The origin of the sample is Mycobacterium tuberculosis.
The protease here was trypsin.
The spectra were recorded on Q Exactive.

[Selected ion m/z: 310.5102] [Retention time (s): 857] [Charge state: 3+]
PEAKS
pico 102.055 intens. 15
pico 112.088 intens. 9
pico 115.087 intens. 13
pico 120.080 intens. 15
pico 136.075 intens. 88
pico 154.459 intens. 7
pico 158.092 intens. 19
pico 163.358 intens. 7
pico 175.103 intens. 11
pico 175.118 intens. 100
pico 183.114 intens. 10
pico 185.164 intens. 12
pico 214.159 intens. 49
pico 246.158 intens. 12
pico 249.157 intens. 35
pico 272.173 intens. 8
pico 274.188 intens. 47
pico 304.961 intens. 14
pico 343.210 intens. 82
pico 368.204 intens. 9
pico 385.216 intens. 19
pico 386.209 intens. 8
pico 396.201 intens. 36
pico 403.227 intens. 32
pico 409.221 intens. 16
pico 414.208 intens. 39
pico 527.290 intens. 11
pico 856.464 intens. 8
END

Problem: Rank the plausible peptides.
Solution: ERAGLEVR (99%)

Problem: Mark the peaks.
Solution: 175.118: y1, 274.188: y2, 414.208: b4, 396.201: b4-H2O, 403.227: y3, 385.216: y3-H2O, 158.092: y1-NH3, 102.055: a1, 527.290: b5, 112.088: imm R-NH3